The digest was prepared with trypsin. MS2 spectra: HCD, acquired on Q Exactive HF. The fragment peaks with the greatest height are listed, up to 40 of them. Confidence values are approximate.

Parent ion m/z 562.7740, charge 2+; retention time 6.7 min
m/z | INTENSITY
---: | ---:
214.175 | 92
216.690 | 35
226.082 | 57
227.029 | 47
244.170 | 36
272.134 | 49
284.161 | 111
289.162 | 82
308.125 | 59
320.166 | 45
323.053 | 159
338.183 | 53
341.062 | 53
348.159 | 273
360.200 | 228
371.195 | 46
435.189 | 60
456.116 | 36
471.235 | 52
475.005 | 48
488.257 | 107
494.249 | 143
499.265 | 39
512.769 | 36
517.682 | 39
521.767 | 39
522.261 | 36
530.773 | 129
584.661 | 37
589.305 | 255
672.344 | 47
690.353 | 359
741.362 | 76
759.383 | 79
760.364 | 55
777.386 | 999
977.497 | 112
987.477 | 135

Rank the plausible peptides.
  M[Oxidation]K[Lactyl]STTQANR, probability 90%

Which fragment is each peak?
289.162 is y2; 360.200 is y3; 488.257 is y4; 589.305 is y5; 690.353 is y6; 777.386 is y7; 977.497 is y8; 348.159 is b2; 435.189 is b3; 272.134 is y2-NH3; 471.235 is y4-NH3; 672.344 is y6-H2O; 760.364 is y7-NH3; 284.161 is b2-CH4SO; 371.195 is b3-CH4SO; 320.166 is a2; 530.773 is precursor-CH4SO++

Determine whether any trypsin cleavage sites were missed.
None were missed.

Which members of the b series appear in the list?
b2 and b3.

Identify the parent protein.
General transcription factor II-I (GTF2I, P78347), residues 93 to 101.

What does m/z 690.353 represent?
At m/z 690.353 the ion is y6, which denotes the last 6 residues (TTQANR), charge 1+.